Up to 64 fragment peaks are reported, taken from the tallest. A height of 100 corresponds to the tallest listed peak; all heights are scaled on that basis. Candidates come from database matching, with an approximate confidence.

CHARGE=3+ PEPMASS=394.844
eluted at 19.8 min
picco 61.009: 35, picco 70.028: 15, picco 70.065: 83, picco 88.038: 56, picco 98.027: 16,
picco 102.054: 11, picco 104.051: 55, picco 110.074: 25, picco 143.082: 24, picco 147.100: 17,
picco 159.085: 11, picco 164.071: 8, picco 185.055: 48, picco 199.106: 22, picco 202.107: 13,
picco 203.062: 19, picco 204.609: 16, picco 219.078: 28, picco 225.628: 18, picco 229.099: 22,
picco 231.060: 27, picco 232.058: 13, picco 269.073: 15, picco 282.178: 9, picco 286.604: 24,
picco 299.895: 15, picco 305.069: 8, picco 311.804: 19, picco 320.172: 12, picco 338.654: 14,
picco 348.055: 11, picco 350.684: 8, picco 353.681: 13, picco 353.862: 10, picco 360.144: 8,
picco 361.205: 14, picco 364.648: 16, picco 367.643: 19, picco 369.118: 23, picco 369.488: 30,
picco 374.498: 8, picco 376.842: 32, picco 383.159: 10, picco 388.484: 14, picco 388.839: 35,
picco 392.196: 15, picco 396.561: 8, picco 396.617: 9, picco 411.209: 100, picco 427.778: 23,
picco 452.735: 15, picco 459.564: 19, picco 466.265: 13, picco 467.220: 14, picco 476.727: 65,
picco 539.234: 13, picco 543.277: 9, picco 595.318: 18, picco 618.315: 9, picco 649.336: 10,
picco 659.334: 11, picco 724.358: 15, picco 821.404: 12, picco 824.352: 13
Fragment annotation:
m/z 70.065: immonium P
m/z 88.038: a1
m/z 102.054: immonium E
m/z 104.051: immonium M
m/z 203.062: a2
m/z 231.060: b2
m/z 353.681: y5-18(2+)
m/z 388.839: precursor-18(3+)
m/z 411.209: y6(2+)
m/z 476.727: y7(2+)
m/z 595.318: y4
m/z 724.358: y5
m/z 821.404: y6
Assignment: DDMPEEYRK
Conf.: 0.98
Next best: none
Modified residues: none; Chemical formula: C49H75N13O19S; Protein's organism: Haloferax mediterranei; Residues the ladder does not order: E6-K9

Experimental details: organism=Haloferax mediterranei ATCC 33500. Sample details: strain: R-4 (ATCC 33500); material: membrane fraction (detergent micelles); genotype: wild type; treatment: anaerobic with 50 mM nitrate (denitrifying); time: 6 days anaerobic incubation; medium: 20% salt water with 0.5% yeast extract; extract: Triton X-100 solubilised membrane proteins; method: reversed-phase peptide LC, positive ESI QTOF, Auto MS/MS. Digest: trypsin. Fragmentation | CID.